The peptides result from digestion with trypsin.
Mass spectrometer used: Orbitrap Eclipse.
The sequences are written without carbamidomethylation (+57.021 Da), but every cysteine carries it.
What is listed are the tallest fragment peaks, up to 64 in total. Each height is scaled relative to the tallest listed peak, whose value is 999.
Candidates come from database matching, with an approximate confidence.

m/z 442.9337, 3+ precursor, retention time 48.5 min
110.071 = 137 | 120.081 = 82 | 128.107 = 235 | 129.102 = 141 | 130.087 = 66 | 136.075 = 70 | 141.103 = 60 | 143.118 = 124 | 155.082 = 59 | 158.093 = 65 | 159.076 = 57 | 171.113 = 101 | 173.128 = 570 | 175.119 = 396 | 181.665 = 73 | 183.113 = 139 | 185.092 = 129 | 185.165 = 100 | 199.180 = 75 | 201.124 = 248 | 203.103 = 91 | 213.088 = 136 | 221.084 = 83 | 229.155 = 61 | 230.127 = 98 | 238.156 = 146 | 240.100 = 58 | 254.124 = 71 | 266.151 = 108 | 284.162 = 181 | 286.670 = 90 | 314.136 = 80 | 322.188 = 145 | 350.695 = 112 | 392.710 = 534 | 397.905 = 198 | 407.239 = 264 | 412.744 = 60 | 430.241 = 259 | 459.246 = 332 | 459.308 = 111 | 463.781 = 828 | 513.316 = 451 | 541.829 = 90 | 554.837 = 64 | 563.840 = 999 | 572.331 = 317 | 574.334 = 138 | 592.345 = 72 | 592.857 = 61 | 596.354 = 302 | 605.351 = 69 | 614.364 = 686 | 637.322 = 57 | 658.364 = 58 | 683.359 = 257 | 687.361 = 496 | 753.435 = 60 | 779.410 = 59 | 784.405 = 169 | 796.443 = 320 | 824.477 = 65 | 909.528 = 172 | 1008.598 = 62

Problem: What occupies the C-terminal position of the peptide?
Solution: R, arginine.

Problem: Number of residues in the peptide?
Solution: A total of 12 residues.

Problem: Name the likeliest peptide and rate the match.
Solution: VTTVILNRPASR
Certainty: secure

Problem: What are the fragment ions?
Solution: y(1)-NH3+ 158.093, internal AS 159.076, a(2)+ 173.128, y(1)+ 175.119, b(2)-H2O+ 183.113, internal TT-H2O 185.092, b(2)+ 201.124, internal TT 203.103, b(3)-H2O+ 284.162, y(6)++ 350.695, y(7)++ 407.239, y(4)+ 430.241, y(8)++ 463.781, y(9)++ 513.316, y(10)-H2O++ 554.837, y(10)++ 563.840, y(11)-H2O++ 605.351, y(11)++ 614.364, y(6)-NH3+ 683.359, y(7)-NH3+ 796.443, y(8)-NH3+ 909.528, y(9)-NH3+ 1008.598
Probably mixed in: TPDIHFR/2 at m/z 443.23, with b(3)+ 314.136, y(2)+ 322.188, y(3)+ 459.246, y(4)+ 572.331, y(5)+ 687.361